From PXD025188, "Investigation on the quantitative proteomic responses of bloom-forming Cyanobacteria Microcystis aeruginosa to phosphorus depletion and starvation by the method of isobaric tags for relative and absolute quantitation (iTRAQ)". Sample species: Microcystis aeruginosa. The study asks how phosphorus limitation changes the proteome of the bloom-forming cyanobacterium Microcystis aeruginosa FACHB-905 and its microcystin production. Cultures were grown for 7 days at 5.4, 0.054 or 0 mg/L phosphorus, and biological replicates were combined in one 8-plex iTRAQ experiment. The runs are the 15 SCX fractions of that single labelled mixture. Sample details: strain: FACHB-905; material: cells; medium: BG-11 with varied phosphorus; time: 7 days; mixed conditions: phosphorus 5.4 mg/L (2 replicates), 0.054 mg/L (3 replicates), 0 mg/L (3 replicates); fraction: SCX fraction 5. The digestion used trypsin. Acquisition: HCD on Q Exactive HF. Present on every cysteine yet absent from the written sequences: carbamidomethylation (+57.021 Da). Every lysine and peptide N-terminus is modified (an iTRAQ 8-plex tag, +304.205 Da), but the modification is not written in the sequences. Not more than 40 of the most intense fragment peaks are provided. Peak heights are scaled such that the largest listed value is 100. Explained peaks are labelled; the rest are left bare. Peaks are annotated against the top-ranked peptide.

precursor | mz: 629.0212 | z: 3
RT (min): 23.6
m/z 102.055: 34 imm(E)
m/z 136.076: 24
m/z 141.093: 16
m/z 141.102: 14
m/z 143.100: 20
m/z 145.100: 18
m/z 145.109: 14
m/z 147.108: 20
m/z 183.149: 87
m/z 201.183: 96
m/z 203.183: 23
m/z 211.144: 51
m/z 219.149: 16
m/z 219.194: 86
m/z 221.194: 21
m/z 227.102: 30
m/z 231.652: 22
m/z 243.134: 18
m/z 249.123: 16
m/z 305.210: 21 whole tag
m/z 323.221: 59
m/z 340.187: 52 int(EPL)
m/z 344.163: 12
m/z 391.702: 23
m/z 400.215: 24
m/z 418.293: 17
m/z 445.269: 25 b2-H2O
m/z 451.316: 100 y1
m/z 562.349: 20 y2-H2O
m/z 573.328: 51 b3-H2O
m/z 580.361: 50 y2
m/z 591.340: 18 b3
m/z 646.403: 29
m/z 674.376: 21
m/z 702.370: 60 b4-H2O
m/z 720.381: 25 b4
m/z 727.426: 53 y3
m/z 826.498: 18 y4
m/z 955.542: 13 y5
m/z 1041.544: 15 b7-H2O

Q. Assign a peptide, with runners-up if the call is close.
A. TGQEPLEVFEK [very strong]

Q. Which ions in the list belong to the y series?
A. y1, y2, y3, y4 and y5.

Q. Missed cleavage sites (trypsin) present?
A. Zero.

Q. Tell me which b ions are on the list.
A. b3 and b4.